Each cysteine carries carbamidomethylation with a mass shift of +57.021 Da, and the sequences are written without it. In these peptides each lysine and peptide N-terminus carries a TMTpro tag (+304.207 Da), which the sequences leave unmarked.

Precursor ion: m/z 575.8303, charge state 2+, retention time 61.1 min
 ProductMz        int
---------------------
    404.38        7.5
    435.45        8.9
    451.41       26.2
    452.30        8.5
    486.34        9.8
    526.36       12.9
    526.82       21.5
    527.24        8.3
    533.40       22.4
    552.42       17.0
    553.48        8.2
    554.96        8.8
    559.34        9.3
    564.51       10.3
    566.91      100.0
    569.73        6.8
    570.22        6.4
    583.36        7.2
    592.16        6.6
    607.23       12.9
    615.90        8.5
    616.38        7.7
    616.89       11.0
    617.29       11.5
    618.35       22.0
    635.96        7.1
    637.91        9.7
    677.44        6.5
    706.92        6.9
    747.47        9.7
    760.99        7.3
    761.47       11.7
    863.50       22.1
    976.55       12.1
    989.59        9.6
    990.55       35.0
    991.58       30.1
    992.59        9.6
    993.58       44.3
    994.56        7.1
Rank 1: VESGWIR (high)
Modifications: only the fixed ones
Formula: C46[13C]7H84N12[15N]2O14
Calculated mass: 1149.6467 Da
Error: -0.6 ppm
Share of listed intensity explained: 33%
From protein: Leucine-rich repeat neuronal protein 4 (LRRN4, Q8WUT4)
Protein's organism: Homo sapiens
Observed mass: 1149.646 Da
Residues the ladder does not order: S3-G4
Peaks accounted for: 404.38: b1 | 533.40: b2 | 566.91: precursor-H2O++ | 618.35: y5 | 677.44: b4 | 747.47: y6 | 863.50: b5 | 976.55: b6

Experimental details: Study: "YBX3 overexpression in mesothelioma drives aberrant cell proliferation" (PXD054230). The analysed material came from Homo sapiens. Sample details: material: cultured cells; extract: OOPS interface (RNA-bound proteins); mixed conditions: mesothelioma patient-derived cell lines 7T, 8T, 13T and healthy primary control cells. Proteins were proteolysed with trypsin. Precursors were fragmented using CID; instrument: Orbitrap Fusion Lumos. Fragment tolerance: 0.5 m/z.